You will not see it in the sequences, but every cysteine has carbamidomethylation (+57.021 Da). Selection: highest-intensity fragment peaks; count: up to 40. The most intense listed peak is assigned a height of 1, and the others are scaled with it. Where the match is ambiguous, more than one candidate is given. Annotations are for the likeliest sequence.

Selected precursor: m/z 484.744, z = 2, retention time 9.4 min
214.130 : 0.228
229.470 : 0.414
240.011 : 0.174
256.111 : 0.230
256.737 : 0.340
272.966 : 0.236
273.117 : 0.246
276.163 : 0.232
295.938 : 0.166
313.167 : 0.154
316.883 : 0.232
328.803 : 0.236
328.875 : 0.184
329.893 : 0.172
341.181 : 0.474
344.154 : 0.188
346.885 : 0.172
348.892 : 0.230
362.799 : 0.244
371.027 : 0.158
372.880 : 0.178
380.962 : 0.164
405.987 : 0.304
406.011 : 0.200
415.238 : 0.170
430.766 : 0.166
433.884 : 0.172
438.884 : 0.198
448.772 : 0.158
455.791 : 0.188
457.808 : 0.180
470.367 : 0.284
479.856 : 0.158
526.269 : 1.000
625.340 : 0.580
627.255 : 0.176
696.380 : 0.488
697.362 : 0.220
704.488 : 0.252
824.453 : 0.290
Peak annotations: 526.269: y4; 625.340: y5; 696.380: y6; 824.453: y7; 273.117: b3; 276.163: y2; 344.154: b4; 313.167: y5++
Top hit: GSQAVSYTR, probability 0.99
PTMs: none
Formula: C40H65N13O15
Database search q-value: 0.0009
Order not fixed by the main ion series: G1-S2, S6-Y7, T8-R9

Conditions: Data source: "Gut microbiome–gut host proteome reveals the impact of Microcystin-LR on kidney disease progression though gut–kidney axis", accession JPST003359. The sample: treatment: no microcystin-LR. The peptides come from proteins digested with trypsin.